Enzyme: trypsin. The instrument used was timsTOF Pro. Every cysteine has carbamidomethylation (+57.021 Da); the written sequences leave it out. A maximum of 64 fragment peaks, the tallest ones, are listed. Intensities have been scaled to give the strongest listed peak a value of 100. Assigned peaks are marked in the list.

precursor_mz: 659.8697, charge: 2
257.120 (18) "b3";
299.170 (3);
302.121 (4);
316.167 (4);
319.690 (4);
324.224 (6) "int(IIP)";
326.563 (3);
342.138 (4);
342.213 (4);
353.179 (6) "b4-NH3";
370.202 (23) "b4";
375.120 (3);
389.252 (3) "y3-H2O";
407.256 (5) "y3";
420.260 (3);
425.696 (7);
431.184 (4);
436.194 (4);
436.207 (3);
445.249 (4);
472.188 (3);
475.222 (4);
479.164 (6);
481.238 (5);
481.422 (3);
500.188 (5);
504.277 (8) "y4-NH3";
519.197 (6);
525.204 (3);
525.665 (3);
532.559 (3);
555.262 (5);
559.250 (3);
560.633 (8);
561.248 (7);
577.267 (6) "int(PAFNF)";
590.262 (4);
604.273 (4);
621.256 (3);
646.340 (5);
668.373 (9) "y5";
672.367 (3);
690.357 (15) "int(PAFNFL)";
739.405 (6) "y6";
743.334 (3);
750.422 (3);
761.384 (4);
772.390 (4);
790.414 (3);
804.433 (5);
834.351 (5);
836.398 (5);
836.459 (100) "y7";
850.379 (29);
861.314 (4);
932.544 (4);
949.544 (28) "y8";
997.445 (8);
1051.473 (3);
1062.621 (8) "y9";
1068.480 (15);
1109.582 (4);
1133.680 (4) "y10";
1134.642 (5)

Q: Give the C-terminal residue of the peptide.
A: K = lysine.

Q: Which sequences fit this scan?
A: GQAIIPAFNFLK
Confidence: secure

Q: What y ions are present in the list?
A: y3, y5, y6, y7, y8, y9 and y10.

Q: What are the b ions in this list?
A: b3 and b4.

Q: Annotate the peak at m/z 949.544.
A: The signal at m/z 949.544 is annotated y8: the last 8 residues (IPAFNFLK), charge 1+.